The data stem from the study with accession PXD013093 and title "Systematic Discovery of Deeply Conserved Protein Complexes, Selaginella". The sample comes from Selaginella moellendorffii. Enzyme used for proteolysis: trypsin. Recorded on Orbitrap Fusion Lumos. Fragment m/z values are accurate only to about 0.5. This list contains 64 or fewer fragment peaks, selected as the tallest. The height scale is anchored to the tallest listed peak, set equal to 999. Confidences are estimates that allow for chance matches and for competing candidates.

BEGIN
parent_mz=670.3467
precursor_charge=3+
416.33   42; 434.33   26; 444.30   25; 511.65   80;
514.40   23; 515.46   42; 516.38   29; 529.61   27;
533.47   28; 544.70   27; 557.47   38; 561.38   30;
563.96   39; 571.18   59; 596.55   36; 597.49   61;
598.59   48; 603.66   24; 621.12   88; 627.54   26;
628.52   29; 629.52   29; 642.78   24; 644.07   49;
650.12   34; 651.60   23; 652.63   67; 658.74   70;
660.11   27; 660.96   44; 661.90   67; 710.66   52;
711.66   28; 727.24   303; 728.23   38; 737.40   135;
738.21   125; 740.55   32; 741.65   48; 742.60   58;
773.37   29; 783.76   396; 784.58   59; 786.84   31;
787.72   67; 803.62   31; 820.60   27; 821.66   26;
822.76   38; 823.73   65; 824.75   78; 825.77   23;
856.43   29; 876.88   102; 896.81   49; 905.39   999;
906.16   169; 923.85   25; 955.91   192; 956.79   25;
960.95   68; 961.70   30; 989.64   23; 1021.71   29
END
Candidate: VTGWILVNHWEIEQER - 99%
Monoisotopic mass: 2008.0167 Da
Mass error: +0.8 ppm
Matched intensity: 46%
Bonds covered: 7 of 15
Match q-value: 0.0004
Ion assignments: b4+ 444.30 | y4+ 561.38 | y9++ 621.12 | y11++ 727.24 | y12++ 783.76 | y13++ 876.88 | y14++ 905.39 | y15++ 955.91